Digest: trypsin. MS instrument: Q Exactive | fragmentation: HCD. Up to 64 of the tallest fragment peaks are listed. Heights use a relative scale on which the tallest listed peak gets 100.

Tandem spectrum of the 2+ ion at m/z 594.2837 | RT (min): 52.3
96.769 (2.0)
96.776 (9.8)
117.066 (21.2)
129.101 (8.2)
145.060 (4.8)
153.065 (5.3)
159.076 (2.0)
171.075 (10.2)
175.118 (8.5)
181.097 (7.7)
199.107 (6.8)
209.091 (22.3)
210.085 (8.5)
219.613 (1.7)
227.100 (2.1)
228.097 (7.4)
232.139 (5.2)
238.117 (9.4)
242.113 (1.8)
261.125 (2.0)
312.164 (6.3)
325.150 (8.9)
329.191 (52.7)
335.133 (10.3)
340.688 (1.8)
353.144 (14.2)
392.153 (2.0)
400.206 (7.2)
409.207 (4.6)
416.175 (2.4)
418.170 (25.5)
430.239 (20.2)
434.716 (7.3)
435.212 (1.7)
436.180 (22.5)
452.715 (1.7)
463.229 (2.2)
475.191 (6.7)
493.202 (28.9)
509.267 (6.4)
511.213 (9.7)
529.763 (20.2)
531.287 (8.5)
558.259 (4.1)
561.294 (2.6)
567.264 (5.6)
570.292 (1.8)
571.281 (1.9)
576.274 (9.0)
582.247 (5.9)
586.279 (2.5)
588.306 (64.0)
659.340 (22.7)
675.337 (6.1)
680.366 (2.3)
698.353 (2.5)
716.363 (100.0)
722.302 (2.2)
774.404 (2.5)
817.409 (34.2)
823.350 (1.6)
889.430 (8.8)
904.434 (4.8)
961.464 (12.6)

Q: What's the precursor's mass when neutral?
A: M = (m/z − 1.00728) × 2 = 1186.553 Da.

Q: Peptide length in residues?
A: It contains 13 residues.

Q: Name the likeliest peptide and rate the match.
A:
#1 EPGSTGAGTTPGR - 99%

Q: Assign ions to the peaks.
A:
  117.066 internal GS-28
  145.060 internal GS
  159.076 internal TG
  175.118 y1
  199.107 a2
  209.091 b2-18
  227.100 b2
  232.139 y2
  242.113 internal PGS
  312.164 y3-17
  329.191 y3
  353.144 b4-18
  400.206 y9-18^2
  409.207 y9^2
  430.239 y4
  511.213 b6-18
  529.763 y12^2
  531.287 y5
  570.292 y6-18
  571.281 y6-17
  582.247 b7-18
  588.306 y6
  659.340 y7
  698.353 y8-18
  716.363 y8
  817.409 y9
  904.434 y10
  961.464 y11